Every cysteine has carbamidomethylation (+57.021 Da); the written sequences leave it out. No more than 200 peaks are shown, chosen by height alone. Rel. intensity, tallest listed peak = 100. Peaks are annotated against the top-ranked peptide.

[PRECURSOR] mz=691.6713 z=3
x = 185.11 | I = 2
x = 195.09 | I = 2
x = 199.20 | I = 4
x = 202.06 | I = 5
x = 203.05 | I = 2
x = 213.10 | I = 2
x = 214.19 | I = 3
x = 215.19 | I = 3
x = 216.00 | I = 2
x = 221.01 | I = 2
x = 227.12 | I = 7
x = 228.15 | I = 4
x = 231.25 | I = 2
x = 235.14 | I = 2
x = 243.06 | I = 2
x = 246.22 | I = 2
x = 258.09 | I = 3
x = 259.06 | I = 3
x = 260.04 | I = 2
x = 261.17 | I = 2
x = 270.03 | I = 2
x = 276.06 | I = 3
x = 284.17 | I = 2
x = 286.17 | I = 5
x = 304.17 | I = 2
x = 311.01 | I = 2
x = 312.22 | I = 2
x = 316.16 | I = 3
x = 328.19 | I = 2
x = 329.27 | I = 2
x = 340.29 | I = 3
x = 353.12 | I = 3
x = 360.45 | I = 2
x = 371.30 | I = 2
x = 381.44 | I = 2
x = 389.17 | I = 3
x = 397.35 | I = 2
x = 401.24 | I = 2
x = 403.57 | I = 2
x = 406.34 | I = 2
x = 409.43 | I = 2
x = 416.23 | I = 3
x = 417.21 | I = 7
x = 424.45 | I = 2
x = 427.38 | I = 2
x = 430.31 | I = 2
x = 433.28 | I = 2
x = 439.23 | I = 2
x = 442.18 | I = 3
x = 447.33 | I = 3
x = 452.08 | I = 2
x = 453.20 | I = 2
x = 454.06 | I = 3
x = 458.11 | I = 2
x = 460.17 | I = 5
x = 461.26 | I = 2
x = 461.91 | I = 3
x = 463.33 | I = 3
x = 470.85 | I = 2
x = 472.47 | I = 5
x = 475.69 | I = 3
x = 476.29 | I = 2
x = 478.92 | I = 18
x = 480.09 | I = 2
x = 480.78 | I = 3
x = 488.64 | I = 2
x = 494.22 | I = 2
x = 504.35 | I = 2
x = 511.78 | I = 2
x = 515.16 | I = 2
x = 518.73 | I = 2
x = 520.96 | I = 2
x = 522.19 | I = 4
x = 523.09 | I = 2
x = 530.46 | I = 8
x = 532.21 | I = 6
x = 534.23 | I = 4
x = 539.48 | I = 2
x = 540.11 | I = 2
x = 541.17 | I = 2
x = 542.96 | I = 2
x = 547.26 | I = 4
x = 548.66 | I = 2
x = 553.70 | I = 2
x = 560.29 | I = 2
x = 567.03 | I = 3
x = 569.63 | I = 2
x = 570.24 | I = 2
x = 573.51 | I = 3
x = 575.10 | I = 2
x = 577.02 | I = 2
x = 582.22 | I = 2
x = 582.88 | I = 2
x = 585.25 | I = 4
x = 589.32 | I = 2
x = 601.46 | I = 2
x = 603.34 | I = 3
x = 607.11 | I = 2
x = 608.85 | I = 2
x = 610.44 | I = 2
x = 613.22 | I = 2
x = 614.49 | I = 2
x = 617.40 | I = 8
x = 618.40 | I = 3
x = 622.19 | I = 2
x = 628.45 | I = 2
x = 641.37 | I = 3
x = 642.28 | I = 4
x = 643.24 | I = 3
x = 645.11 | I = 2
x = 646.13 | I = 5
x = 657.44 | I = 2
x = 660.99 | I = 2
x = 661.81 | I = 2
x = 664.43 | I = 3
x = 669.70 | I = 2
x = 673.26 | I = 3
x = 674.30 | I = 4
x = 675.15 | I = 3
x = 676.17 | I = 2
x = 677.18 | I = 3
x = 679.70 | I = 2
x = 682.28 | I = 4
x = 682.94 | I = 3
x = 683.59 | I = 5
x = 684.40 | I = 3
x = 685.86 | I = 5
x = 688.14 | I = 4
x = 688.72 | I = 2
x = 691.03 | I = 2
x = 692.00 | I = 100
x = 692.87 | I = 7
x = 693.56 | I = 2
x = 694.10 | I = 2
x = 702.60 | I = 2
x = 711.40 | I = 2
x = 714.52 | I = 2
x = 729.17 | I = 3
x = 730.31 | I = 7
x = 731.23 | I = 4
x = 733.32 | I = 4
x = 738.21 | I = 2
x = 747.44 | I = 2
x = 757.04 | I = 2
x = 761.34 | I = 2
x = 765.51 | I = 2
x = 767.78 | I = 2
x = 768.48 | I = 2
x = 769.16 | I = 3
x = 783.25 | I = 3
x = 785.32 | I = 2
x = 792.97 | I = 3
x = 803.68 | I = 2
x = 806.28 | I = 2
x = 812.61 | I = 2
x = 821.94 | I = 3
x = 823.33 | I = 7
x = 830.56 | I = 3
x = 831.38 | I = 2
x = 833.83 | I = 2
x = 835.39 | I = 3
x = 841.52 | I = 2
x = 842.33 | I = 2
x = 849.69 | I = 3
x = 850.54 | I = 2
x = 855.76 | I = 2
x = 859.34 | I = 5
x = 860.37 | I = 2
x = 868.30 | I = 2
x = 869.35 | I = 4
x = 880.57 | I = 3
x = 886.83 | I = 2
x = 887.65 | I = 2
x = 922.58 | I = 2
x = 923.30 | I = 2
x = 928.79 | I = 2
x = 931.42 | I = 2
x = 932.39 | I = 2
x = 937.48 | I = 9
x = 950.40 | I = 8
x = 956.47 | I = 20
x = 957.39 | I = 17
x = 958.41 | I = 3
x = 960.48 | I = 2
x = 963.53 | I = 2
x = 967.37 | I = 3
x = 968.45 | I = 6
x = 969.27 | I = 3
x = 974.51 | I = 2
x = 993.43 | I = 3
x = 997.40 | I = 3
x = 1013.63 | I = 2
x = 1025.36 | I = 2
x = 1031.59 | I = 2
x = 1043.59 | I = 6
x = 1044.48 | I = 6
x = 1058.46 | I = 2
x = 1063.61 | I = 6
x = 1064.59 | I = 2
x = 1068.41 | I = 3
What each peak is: 304.17 y(2) +ER, 433.28 y(3) +E, 530.46 y(4) +P, 617.40 y(5) +S, 730.31 y(6) +L, 859.34 y(7) +E, 956.47 y(8) +P, 478.92 y(8)^2, 1043.59 y(9) +S, 389.17 b(4), 603.34 b(6) +TL, 830.56 b(8) +VQ, 950.40 b(18)^2, 618.40 y(5) iso1, 831.38 b(8) iso1, 860.37 y(7) iso1
Proposed peptides:
1. ETASTLVQEASPELSPEER - 0.99
PTMs: none
Calculated mass: 2071.9910 Da
Intensity explained: 14%
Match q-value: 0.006
From protein: Cholesin (Chlsn, Q9CXL3)
Residues: 38-56
Species: Mus musculus
Precursor neutral mass: 2071.992 Da
Stretches of unproven order: E1-S4, T5-L6, V7-Q8, E9-A10

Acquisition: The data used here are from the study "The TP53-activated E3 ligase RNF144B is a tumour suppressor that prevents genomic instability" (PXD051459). Source organism: Mus musculus. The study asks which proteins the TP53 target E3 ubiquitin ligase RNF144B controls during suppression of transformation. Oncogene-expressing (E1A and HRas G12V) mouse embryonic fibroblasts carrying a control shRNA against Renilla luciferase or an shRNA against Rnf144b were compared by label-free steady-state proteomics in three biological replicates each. Digestion: trypsin. Measured on Orbitrap Eclipse (HCD). Fragments were measured at unit resolution, so match them within 0.5 m/z.